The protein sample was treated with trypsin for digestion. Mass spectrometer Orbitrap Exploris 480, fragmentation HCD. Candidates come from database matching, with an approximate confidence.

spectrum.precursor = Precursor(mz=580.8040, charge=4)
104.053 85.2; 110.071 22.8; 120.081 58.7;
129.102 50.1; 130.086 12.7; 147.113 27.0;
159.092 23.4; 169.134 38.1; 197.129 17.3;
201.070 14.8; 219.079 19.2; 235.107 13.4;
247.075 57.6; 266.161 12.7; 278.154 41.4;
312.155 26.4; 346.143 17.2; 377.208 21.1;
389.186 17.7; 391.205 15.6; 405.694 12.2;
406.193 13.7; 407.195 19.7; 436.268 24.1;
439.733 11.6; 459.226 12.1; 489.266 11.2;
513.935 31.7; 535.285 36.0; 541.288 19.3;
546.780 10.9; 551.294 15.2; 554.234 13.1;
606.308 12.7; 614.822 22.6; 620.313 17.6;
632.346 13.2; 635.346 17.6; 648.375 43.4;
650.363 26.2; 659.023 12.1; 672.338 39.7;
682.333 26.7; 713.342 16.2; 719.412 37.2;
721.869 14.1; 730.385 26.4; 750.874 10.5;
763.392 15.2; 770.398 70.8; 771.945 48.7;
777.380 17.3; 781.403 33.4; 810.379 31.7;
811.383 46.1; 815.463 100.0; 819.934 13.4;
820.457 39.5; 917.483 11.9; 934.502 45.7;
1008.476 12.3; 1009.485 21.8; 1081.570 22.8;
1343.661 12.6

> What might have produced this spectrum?
MDVAHKVPVDFFNTAIKEMK - 99%

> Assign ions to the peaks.
104.053 is Imm-M; 110.071 is Imm-H; 120.081 is Imm-F; 129.102 is y1-H2O; 130.086 is y1-NH3; 147.113 is y1; 169.134 is internal-VP-CO; 197.129 is internal-VP; 219.079 is a2; 247.075 is b2; 266.161 is internal-HK; 278.154 is y2; 312.155 is internal-PVD; 346.143 is b3; 389.186 is y3-H2O; 391.205 is b7++; 407.195 is y3; 436.268 is internal-VAHK; 439.733 is b8++; 459.226 is internal-PVDF; 489.266 is b9++; 513.935 is y13+++; 541.288 is y9++; 546.780 is b10++; 554.234 is b5; 606.308 is y10-NH3++; 614.822 is y10++; 620.313 is b11++; 635.346 is y16+++; 648.375 is y5; 659.023 is y17+++; 672.338 is y11++; 682.333 is b6; 719.412 is y6; 721.869 is y12++; 730.385 is y19+++; 750.874 is b13++; 763.392 is b7-H2O; 770.398 is y13++; 781.403 is b7; 819.934 is y14++; 820.457 is y7; 917.483 is y8-NH3; 934.502 is y8; 1081.570 is y9; 1343.661 is y11

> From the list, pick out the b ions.
b2, b3, b5, b6, b7, b8, b9, b10, b11 and b13.

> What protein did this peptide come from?
Alpha amylase catalytic region (Celly_2422, F0RHH3, Cellulophaga lytica), residues 228 to 247.

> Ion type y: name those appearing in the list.
y1, y2, y3, y5, y6, y7, y8, y9, y10, y11, y12, y13, y14, y16, y17 and y19.